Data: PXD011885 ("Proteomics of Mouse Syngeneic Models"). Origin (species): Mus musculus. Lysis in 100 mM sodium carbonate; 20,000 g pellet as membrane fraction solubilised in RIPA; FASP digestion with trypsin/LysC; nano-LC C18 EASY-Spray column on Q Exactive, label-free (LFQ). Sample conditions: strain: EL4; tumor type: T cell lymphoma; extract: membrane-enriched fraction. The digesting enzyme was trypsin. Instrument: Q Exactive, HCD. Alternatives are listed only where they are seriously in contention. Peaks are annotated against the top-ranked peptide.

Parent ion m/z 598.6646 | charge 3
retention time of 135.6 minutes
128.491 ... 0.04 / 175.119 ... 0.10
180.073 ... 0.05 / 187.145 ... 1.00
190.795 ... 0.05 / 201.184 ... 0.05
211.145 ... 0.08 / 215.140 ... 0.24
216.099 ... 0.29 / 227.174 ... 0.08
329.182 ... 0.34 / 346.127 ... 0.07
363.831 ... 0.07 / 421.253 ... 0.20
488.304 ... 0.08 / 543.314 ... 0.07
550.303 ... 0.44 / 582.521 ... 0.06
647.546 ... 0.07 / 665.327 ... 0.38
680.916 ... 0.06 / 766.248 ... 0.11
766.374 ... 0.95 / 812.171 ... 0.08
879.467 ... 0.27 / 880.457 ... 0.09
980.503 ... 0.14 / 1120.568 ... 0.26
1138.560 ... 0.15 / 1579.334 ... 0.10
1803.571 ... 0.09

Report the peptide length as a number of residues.
The peptide is 16 residues long.

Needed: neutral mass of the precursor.
1792.972 Da, obtained as 3 × (m/z − 1.00728).

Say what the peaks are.
mz,ion
175.119,y1
187.145,a2
215.140,b2
216.099,internal SQ
227.174,internal LL
329.182,internal ISQ
346.127,internal TDE
421.253,y3
543.314,b5
550.303,y4
665.327,y5
766.374,y6
879.467,y7
980.503,y8
1120.568,y10-H2O
1138.560,y10

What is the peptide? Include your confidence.
TISQLLSATLTDEVFR
Estimated probability: 0.99

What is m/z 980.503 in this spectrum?
The annotation at m/z 980.503 is y8, which stands for the last 8 residues (TLTDEVFR), charge 1+.

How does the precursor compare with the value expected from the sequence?
theoretical_mz=598.6596; error=+8.3 ppm.

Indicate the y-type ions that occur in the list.
y1, y3, y4, y5, y6, y7, y8 and y10.

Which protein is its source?
Replication protein A 32 kDa subunit (Rpa2, Q62193), residues 50 to 65.